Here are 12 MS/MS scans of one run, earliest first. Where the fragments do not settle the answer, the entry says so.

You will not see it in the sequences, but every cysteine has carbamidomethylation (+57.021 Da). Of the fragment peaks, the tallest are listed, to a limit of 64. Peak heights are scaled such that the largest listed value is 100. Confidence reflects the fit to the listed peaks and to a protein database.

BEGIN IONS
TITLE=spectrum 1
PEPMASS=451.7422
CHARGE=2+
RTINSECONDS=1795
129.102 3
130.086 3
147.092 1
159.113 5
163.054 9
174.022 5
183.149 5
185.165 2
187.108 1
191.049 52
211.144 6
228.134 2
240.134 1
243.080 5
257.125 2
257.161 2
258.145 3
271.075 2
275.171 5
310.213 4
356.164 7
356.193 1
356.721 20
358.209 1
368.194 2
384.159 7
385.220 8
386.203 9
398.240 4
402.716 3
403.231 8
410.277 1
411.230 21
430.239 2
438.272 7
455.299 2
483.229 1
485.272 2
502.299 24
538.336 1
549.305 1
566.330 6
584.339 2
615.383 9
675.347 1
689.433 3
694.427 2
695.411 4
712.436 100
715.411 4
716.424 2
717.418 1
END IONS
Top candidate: (carb)-M(ox)PLVQQK [highly likely]
Mass error: +0.8 ppm
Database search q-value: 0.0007
Peak identities:
* 275.171 = y2
* 403.231 = y3
* 502.299 = y4
* 615.383 = y5
* 712.436 = y6
* 356.721 = y6++
* 191.049 = b1
* 129.102 = y1-H2O
* 130.086 = y1-NH3
* 257.161 = y2-H2O
* 258.145 = y2-NH3
* 385.220 = y3-H2O
* 386.203 = y3-NH3
* 485.272 = y4-NH3
* 695.411 = y6-NH3
* 163.054 = a1
* 183.149 = internal PL-CO
* 211.144 = internal PL
* 228.134 = internal VQ
* 257.125 = internal QQ
* 310.213 = internal PLV
* 356.193 = internal VQQ
* 438.272 = internal PLVQ
* 566.330 = internal PLVQQ

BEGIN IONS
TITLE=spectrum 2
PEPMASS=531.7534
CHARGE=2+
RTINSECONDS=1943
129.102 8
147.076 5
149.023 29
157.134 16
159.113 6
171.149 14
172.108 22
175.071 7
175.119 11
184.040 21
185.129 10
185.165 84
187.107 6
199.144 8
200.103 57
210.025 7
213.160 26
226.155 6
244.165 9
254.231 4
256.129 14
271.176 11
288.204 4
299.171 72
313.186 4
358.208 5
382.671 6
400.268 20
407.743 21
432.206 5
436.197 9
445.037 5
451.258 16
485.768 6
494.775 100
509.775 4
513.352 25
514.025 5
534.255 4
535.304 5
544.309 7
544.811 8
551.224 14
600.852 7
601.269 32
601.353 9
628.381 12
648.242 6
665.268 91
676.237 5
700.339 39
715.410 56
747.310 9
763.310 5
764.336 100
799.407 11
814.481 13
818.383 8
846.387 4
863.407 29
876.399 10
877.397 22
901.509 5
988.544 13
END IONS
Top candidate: (carb)-GVVVNDNM(ox)R [highly likely]
Mass error: -0.1 ppm
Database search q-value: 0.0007
Peak identities:
* 175.119 = y1
* 436.197 = y3
* 551.224 = y4
* 665.268 = y5
* 764.336 = y6
* 382.671 = y6++
* 863.407 = y7
* 432.206 = y7++
* 200.103 = b2
* 299.171 = b3
* 601.269 = y5-CH4SO
* 648.242 = y5-NH3
* 700.339 = y6-CH4SO
* 747.310 = y6-NH3
* 799.407 = y7-CH4SO
* 172.108 = a2
* 271.176 = a3
* 313.186 = internal VVN

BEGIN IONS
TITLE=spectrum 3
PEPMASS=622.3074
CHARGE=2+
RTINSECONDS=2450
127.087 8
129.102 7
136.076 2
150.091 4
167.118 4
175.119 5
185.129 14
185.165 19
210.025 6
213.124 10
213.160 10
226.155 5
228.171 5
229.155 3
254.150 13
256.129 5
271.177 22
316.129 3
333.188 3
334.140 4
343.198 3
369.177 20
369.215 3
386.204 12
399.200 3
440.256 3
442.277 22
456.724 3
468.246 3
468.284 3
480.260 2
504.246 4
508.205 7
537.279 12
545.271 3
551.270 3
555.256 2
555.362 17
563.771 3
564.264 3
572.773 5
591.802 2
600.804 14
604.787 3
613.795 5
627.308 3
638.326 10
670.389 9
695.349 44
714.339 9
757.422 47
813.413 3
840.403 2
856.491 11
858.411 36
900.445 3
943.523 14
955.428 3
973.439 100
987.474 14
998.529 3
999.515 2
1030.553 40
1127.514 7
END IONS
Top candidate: VK(carb)DYGTGFTGR [about even]; else (carb)-VKDYGTGFTGR [less likely]
Too few site-determining ions to place the modification firmly.
Peak identities for the leading candidate:
* 175.119 = y1
* 333.188 = y3
* 480.260 = y4
* 537.279 = y5
* 638.326 = y6
* 695.349 = y7
* 858.411 = y8
* 973.439 = y9
* 572.773 = y10++
* 271.177 = b2
* 386.204 = b3
* 840.403 = y8-H2O
* 955.428 = y9-H2O
* 1127.514 = y10-NH3
* 563.771 = y10-H2O++
* 564.264 = y10-NH3++
* 254.150 = b2-NH3
* 369.177 = b3-NH3
* 613.795 = precursor-NH3++
* 136.076 = Y immonium

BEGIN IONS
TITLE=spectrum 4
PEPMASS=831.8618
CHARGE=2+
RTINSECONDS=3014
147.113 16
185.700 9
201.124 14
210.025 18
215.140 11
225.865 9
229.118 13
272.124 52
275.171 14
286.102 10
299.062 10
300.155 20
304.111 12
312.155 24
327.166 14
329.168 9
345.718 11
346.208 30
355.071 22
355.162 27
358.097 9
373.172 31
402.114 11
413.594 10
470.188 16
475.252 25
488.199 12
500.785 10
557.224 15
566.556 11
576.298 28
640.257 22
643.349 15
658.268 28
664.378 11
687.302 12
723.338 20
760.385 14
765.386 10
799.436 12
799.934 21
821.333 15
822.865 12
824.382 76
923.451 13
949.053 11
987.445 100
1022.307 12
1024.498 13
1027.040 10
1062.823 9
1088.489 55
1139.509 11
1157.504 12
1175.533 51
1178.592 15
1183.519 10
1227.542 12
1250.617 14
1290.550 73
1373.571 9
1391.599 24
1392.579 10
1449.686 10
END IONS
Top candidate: (carb)-DLTDSTYTM(ox)TEAQK [highly likely]
Mass error: +0.0 ppm
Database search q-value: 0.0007
Peak identities:
* 147.113 = y1
* 275.171 = y2
* 346.208 = y3
* 475.252 = y4
* 576.298 = y5
* 723.338 = y6
* 824.382 = y7
* 987.445 = y8
* 1088.489 = y9
* 1175.533 = y10
* 1290.550 = y11
* 1391.599 = y12
* 272.124 = b2
* 373.172 = b3
* 488.199 = b4
* 760.385 = y7-CH4SO
* 923.451 = y8-CH4SO
* 1024.498 = y9-CH4SO
* 1157.504 = y10-H2O
* 687.302 = y12-H2O++
* 355.162 = b3-H2O
* 470.188 = b4-H2O
* 557.224 = b5-H2O
* 658.268 = b6-H2O
* 821.333 = b7-H2O
* 822.865 = precursor-H2O++
* 215.140 = internal LT
* 286.102 = internal TDS-H2O
* 304.111 = internal TDS

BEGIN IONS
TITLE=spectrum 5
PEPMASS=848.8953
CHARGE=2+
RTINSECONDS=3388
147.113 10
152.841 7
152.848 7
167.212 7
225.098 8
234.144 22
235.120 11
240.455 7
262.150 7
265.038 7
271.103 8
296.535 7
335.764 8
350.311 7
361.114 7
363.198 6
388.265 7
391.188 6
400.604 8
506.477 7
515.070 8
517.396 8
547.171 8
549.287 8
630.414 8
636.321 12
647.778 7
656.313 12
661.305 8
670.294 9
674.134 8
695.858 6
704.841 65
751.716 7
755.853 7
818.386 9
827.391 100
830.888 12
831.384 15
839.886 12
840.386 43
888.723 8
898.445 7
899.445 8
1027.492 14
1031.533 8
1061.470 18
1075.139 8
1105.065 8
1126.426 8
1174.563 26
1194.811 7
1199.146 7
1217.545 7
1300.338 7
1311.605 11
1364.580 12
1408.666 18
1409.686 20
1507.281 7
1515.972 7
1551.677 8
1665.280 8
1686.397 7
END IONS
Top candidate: (carb)-GSTPHFEYVSSEVSK [more likely than not]
Peak identities:
* 147.113 = y1
* 234.144 = y2
* 549.287 = y5
* 636.321 = y6
* 898.445 = y8
* 1027.492 = y9
* 1174.563 = y10
* 656.313 = y11++
* 1408.666 = y12
* 704.841 = y12++
* 670.294 = b6
* 1061.470 = b9
* 1364.580 = b12
* 271.103 = b3-H2O
* 839.886 = precursor-H2O++
* 840.386 = precursor-NH3++
* 235.120 = internal PH
* 899.445 = y8 iso1

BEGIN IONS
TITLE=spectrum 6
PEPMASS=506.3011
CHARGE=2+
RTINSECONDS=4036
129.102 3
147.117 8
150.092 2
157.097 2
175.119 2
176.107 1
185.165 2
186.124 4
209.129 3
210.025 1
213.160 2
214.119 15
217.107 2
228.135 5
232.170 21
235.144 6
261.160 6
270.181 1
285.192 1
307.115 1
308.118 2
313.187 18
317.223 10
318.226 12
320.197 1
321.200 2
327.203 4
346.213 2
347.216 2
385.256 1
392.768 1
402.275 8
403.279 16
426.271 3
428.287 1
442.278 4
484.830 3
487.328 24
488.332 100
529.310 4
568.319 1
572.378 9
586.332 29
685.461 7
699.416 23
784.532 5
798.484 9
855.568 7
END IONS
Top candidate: (carb)-AVVIGSGPIR [highly likely]
Mass error: +0.4 ppm
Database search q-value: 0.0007
Peak identities:
* 175.119 = y1
* 385.256 = y3
* 442.278 = y4
* 529.310 = y5
* 586.332 = y6
* 699.416 = y7
* 798.484 = y8
* 214.119 = b2
* 313.187 = b3
* 426.271 = b4
* 568.319 = y6-H2O
* 186.124 = a2
* 285.192 = a3
* 270.181 = internal VIG

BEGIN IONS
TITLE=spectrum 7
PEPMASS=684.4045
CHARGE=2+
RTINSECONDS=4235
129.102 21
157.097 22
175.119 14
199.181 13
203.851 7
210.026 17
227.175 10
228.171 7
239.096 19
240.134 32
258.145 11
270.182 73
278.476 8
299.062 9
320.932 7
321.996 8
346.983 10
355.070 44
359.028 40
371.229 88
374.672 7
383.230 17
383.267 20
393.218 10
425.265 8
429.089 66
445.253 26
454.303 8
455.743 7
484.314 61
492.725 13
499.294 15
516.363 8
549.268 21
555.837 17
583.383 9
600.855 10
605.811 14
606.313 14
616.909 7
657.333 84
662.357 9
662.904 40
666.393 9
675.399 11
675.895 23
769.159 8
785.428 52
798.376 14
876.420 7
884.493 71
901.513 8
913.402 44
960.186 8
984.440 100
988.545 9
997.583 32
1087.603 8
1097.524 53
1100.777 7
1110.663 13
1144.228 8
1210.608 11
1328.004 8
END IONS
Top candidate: (carb)-TLLLVKPDGVNR [highly likely]
Mass error: +0.9 ppm
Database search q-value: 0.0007
Peak identities:
* 175.119 = y1
* 445.253 = y4
* 657.333 = y6
* 785.428 = y7
* 393.218 = y7++
* 884.493 = y8
* 997.583 = y9
* 499.294 = y9++
* 1110.663 = y10
* 555.837 = y10++
* 258.145 = b2
* 371.229 = b3
* 484.314 = b4
* 583.383 = b5
* 240.134 = b2-H2O
* 675.399 = precursor-H2O++
* 675.895 = precursor-NH3++

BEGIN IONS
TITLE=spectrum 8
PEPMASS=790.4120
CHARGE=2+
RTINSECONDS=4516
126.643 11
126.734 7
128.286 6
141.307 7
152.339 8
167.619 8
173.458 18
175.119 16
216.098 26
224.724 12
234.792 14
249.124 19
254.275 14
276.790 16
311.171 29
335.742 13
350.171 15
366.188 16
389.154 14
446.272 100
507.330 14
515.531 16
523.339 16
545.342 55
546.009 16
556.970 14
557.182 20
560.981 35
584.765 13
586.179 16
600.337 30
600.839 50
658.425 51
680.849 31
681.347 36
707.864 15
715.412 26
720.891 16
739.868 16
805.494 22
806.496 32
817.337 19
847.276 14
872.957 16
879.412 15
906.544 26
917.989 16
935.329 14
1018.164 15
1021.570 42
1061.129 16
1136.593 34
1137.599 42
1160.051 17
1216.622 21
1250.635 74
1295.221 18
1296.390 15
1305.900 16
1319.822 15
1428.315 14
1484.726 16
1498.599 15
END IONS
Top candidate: ISQNDDTFLVSIAR isolated at M+1 [almost certain]
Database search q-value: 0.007
Peak identities:
* 175.119 = y1
* 446.272 = y4
* 545.342 = y5
* 658.425 = y6
* 805.494 = y7
* 906.544 = y8
* 1021.570 = y9
* 1136.593 = y10
* 1250.635 = y11
* 680.849 = y12-H2O++
* 311.171 = b3-H2O
* 681.347 = y12-H2O++ iso1
* 806.496 = y7 iso1
* 1137.599 = y10 iso1

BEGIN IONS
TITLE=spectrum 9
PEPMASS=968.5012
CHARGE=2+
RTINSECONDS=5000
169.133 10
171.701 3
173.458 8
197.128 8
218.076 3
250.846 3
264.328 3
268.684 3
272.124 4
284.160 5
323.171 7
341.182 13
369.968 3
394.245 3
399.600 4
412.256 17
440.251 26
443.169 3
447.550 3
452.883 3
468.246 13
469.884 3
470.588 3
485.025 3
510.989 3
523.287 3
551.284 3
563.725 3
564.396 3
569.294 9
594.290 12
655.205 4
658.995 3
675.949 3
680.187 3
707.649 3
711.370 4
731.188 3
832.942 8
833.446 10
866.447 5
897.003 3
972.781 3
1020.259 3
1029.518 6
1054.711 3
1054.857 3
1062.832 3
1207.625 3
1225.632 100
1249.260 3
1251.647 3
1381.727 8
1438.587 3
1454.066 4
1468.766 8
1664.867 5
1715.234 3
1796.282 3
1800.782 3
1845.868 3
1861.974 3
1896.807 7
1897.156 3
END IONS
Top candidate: (carb)-VEPVSGVPVYSDTTTTLK [about even]
Peak identities:
* 866.447 = y8
* 1029.518 = y9
* 1225.632 = y11
* 1381.727 = y13
* 1468.766 = y14
* 1664.867 = y16
* 832.942 = y16++
* 272.124 = b2
* 468.246 = b4
* 711.370 = b7
* 1207.625 = y11-H2O
* 594.290 = b6-H2O
* 341.182 = a3
* 440.251 = a4
* 169.133 = internal PV-CO
* 197.128 = internal PV
* 284.160 = internal PVS
* 833.446 = y16++ iso1

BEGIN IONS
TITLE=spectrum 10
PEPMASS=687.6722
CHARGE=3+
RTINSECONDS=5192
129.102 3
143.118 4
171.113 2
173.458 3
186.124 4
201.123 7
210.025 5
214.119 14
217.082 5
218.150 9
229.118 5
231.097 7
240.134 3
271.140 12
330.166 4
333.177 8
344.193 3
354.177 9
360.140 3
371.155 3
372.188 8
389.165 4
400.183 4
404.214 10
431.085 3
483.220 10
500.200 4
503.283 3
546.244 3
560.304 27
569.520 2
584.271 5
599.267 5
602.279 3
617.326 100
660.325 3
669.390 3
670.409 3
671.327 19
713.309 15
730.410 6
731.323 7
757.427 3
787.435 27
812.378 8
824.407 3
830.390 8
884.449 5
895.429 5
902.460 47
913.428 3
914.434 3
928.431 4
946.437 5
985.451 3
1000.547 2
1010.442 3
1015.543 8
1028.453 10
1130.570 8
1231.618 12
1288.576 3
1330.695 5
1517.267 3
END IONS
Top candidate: (carb)-GIGTETEVTDIDGIGGVADAK [more likely than not]
Peak identities:
* 218.150 = y2
* 333.177 = y3
* 404.214 = y4
* 503.283 = y5
* 560.304 = y6
* 617.326 = y7
* 730.410 = y8
* 787.435 = y9
* 902.460 = y10
* 1015.543 = y11
* 1130.570 = y12
* 1231.618 = y13
* 1330.695 = y14
* 214.119 = b2
* 271.140 = b3
* 372.188 = b4
* 602.279 = b6
* 731.323 = b7
* 830.390 = b8
* 129.102 = y1-H2O
* 201.123 = y2-NH3
* 884.449 = y10-H2O
* 354.177 = b4-H2O
* 483.220 = b5-H2O
* 584.271 = b6-H2O
* 713.309 = b7-H2O
* 812.378 = b8-H2O
* 913.428 = b9-H2O
* 1028.453 = b10-H2O
* 186.124 = a2
* 344.193 = a4
* 143.118 = internal IG-CO
* 171.113 = internal IG
* 217.082 = internal TD
* 229.118 = internal EV
* 231.097 = internal TE
* 330.166 = internal TEV
* 360.140 = internal ETE
* 389.165 = internal GTET
* 914.434 = b9-H2O iso1

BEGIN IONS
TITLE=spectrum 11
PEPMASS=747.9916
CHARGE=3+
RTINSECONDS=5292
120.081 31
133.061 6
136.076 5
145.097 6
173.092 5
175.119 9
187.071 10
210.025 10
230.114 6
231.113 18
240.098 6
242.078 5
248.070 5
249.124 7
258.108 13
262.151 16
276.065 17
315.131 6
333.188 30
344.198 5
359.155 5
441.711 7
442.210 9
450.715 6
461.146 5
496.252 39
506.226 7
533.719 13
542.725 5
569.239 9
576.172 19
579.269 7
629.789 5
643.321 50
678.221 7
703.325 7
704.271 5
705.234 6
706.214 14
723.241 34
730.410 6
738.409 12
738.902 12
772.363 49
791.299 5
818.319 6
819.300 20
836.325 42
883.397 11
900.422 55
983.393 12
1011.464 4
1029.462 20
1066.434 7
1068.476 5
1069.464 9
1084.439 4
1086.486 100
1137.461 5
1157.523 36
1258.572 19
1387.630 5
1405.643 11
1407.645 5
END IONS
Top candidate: DCGNEFIFTAGEQEFYASR isolated at M+1 [almost certain]
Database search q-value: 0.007
Peak identities:
* 175.119 = y1
* 262.151 = y2
* 333.188 = y3
* 496.252 = y4
* 643.321 = y5
* 772.363 = y6
* 900.422 = y7
* 450.715 = y7++
* 1029.462 = y8
* 1086.486 = y9
* 1157.523 = y10
* 579.269 = y10++
* 1258.572 = y11
* 629.789 = y11++
* 1405.643 = y12
* 703.325 = y12++
* 276.065 = b2
* 576.172 = b5
* 723.241 = b6
* 836.325 = b7
* 983.393 = b8
* 1084.439 = b9
* 883.397 = y7-NH3
* 441.711 = y7-H2O++
* 506.226 = y8-H2O++
* 1068.476 = y9-H2O
* 1069.464 = y9-NH3
* 1387.630 = y12-H2O
* 705.234 = b6-H2O
* 706.214 = b6-NH3
* 818.319 = b7-H2O
* 819.300 = b7-NH3
* 1066.434 = b9-H2O
* 1137.461 = b10-H2O
* 248.070 = a2
* 145.097 = internal TA-CO
* 173.092 = internal TA
* 187.071 = internal GE
* 230.114 = internal TAG
* 231.113 = internal FT-H2O
* 240.098 = internal EQ-H2O
* 249.124 = internal FT
* 258.108 = internal EQ
* 315.131 = internal GEQ
* 359.155 = internal TAGE
* 461.146 = internal CGNE
* 120.081 = F immonium
* 136.076 = Y immonium
* 442.210 = y7-H2O++ iso1

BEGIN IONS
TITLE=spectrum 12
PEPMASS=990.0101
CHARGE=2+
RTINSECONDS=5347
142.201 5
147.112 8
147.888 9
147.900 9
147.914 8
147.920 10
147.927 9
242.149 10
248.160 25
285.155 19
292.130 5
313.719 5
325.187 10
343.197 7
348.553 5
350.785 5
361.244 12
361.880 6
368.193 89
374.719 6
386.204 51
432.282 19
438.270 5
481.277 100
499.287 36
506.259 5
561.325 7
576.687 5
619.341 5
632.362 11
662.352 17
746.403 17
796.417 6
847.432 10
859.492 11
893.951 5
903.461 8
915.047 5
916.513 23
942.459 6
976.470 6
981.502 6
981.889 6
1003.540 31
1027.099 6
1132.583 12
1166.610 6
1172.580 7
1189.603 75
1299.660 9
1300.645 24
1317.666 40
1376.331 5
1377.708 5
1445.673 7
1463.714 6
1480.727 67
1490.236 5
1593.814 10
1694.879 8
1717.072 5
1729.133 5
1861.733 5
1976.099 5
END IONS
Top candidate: (carb)-LQTLYQGESGLNAEAITK [highly likely]
Mass error: +2.5 ppm
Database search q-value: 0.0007
Peak identities:
* 147.112 = y1
* 248.160 = y2
* 361.244 = y3
* 432.282 = y4
* 561.325 = y5
* 632.362 = y6
* 746.403 = y7
* 859.492 = y8
* 916.513 = y9
* 1003.540 = y10
* 1132.583 = y11
* 1189.603 = y12
* 1317.666 = y13
* 1480.727 = y14
* 1593.814 = y15
* 285.155 = b2
* 386.204 = b3
* 499.287 = b4
* 662.352 = b5
* 847.432 = b7
* 976.470 = b8
* 1172.580 = y12-NH3
* 1299.660 = y13-H2O
* 1300.645 = y13-NH3
* 1463.714 = y14-NH3
* 368.193 = b3-H2O
* 481.277 = b4-H2O
* 981.502 = precursor-NH3++
* 292.130 = internal YQ
* 325.187 = internal QTL-H2O
* 343.197 = internal QTL
* 506.259 = internal QTLY

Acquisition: The sample derives from Dehalococcoides mccartyi CBDB1. The study examines how the proteome and the lysine acetylome of the organohalide-respiring bacterium Dehalococcoides mccartyi strain CBDB1 change across growth phases when it grows on 1,2,3-trichlorobenzene. Triplicate cultures were harvested in exponential and stationary phase. A second experiment also covered the inoculum and a control culture without electron acceptor, alongside transcript quantification of reductive dehalogenase genes. Recorded for this sample: strain: CBDB1; material: cells; medium: carbonate-buffered synthetic medium with acetate, hydrogen and 1,2,3-trichlorobenzene. Protein digestion was performed with trypsin.